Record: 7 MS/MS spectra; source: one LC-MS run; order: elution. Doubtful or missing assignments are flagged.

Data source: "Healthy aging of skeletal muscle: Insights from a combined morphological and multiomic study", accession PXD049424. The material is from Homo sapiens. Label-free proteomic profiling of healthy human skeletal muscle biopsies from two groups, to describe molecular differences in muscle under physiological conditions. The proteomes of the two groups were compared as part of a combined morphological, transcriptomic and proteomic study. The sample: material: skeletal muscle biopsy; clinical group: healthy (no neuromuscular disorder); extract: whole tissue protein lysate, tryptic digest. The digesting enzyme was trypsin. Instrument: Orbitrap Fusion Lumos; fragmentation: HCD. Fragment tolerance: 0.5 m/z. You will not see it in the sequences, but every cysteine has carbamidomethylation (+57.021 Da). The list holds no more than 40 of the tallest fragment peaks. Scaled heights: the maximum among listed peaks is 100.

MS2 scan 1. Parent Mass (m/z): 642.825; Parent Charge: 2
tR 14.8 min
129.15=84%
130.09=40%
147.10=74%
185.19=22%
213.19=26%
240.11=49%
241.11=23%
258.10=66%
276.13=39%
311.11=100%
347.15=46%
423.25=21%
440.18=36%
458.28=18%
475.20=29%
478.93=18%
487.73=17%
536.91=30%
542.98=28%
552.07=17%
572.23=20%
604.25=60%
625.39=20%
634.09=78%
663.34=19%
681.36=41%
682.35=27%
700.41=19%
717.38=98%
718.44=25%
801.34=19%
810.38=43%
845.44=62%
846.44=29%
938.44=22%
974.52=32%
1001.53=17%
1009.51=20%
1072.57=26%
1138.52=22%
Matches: no confident match
Measured neutral mass: 1283.635 Da

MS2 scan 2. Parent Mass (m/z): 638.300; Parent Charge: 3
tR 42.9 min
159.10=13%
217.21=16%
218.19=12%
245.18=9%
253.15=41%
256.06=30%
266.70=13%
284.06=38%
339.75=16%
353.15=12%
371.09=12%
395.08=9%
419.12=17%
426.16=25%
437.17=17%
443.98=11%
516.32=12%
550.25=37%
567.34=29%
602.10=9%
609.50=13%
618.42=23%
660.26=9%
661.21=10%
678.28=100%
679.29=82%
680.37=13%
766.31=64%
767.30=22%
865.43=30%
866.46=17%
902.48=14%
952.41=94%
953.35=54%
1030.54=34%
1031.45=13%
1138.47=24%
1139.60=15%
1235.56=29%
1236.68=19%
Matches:
1. HDPSLQPWSVSYD[Dehydrated]GGSAK [more likely than not, 80%]
2. HDPSLQPWSVSYDGGS[Dehydrated]AK [less likely, 5%]
Species: Homo sapiens
Measured neutral mass: 1911.878 Da
Peaks accounted for, assuming the first:
678.28: b6
952.41: y10
679.29: y7
766.31: y8
953.35: y10 isotope
253.15: b2
550.25: b5
865.43: y9
1235.56: y12
1138.47: y11
618.42: y12^2+
767.30: y8 isotope
1236.68: y12 isotope
866.46: y9 isotope
419.12: y5 or b4-18
437.17: b4
339.75: b6^2+
1139.60: y11 isotope
159.10: Imm-W
609.50: y12-18^2+ or b11-17^2+
680.37: y7 isotope
516.32: y6
661.21: b6-17 or y7-18
660.26: b6-18

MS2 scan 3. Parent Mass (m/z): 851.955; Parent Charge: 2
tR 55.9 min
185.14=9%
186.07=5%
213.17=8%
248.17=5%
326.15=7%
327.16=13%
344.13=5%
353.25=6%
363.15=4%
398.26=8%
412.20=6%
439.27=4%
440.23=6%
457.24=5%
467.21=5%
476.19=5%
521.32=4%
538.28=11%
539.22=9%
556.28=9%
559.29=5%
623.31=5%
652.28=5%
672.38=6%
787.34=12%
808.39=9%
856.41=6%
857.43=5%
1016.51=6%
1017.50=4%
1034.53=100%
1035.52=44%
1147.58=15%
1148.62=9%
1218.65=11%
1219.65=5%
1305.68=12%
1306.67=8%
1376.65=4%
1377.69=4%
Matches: unknown
Measured neutral mass: 1701.895 Da

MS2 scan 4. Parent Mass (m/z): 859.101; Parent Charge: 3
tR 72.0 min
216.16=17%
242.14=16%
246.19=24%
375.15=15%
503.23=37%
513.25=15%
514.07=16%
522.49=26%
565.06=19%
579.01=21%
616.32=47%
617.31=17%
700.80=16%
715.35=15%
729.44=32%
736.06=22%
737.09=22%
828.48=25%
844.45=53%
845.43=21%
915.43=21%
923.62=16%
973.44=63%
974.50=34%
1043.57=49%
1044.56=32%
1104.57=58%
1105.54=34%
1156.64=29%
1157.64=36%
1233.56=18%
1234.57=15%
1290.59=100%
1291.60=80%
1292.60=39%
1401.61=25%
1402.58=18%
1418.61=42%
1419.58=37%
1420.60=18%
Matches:
1. KKLETDISQIQGEMEDIIQEAR via the M+1 peak [less likely, 35%]
2. KKLETDISQIQ[Deamidated]GEMEDIIQEAR [less likely, 30%]
3. KKLETDISQ[Deamidated]IQGEMEDIIQEAR [less likely, 20%]
Species: Homo sapiens
Measured neutral mass: 2574.281 Da (M+1 peak)
Peaks accounted for, assuming the first:
1290.59: y11
1291.60: y11 isotope
973.44: y8
1104.57: y9
844.45: y7
1043.57: b9
616.32: y5
1418.61: y12
1419.58: y12 isotope
503.23: y4
974.50: y8 isotope
1105.54: y9 isotope
729.44: y6
1044.56: b9 isotope
1156.64: b10
522.49: b9^2+
828.48: b7
1401.61: y12-17
246.19: y2
736.06: b13^2+
845.43: y7 isotope
579.01: b10^2+
915.43: b8
1233.56: y10
1402.58: y12-17 isotope
617.31: y5 isotope
923.62: b16^2+
700.80: y12-18^2+
1234.57: y10 isotope
715.35: b6
375.15: y3

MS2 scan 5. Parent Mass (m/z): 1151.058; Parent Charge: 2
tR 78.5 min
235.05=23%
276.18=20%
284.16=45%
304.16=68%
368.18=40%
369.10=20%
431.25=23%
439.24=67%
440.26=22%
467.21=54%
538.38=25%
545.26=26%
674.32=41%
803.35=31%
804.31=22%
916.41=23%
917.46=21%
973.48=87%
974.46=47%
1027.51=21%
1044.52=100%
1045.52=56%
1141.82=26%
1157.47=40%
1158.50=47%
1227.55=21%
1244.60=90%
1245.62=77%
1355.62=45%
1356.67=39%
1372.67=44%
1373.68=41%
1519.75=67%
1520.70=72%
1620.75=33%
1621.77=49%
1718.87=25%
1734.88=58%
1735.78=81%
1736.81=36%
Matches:
1. VGFYVN[Deamidated]TFQSIAGLEENFHK [about even, 45%]
2. VGFYVNTFQSIAGLEENFHK via the M+1 peak [less likely, 25%]
3. VGFYVNTFQ[Deamidated]SIAGLEENFHK [less likely, 20%]
Species: Homo sapiens
Measured neutral mass: 2300.101 Da
Peaks accounted for, assuming the first:
1044.52: y9
1244.60: y11
973.48: y8
1735.78: y15
1245.62: y11 isotope
1520.70: y13 isotope
304.16: b3
439.24: a4
1519.75: y13
1045.52: y9 isotope
467.21: b4
974.46: y8 isotope
284.16: y2
1372.67: y12
1373.68: y12 isotope
674.32: y5
1157.47: y10
1736.81: y15 isotope
1620.75: y14
803.35: y6
1141.82: precursor-18^2+
545.26: y4
1718.87: y15-17
538.38: a5
431.25: y3
916.41: y7
1027.51: y9-17
1227.55: y11-17
276.18: a3

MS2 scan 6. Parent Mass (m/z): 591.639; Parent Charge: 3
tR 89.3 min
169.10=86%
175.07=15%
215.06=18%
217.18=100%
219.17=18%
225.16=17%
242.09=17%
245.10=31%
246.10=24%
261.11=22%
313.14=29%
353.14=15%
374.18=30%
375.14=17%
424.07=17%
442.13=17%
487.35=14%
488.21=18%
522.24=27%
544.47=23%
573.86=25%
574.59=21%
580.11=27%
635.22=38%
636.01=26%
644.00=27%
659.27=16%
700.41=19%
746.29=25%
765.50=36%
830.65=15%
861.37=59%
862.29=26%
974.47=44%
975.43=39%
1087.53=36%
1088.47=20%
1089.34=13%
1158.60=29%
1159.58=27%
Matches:
1. LMELQALIDSHFEAR [almost certain, 99%]
Bonds covered: 14 of 14
Species: Homo sapiens
Measured neutral mass: 1771.895 Da
Residues the ladder does not order: none
Peaks accounted for:
217.18: a2
861.37: y7
974.47: y8
1087.53: y9
245.10: b2
374.18: b3
1158.60: y10
644.00: y11^2+
580.11: y10^2+
522.24: y4
1159.58: y10 isotope
862.29: y7 isotope
746.29: y6
246.10: y2
544.47: y9^2+
1088.47: y9 isotope
488.21: y8^2+
375.14: y3
659.27: y5
830.65: y14^2+
175.07: y1
487.35: b4

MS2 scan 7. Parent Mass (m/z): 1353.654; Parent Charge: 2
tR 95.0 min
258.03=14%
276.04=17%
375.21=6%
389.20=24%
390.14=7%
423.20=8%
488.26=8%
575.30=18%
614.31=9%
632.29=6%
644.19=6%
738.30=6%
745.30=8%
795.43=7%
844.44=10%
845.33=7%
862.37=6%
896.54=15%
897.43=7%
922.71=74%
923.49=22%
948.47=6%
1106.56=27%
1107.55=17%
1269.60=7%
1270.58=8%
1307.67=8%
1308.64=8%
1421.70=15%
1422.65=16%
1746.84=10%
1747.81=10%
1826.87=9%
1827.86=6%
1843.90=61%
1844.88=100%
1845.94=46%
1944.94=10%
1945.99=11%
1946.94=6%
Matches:
1. GSMLVSWTPPLDN[Deamidated]GGSPITGYWLEK [more likely than not, 80%]
Measured neutral mass: 2705.293 Da
Peaks accounted for:
1844.88: y17
922.71: y17^2+
1845.94: y17 isotope
1106.56: y9
389.20: b4 or y3
575.30: b6 or y4
1107.55: y9 isotope
276.04: b3 or y2
1422.65: y13
896.54: y7
258.03: b3-18
1747.81: y16
844.44: b8-18
1826.87: y17-18
1308.64: y12 isotope
1307.67: y12
488.26: b5
795.43: y6
897.43: y7 isotope
738.30: y5
862.37: b8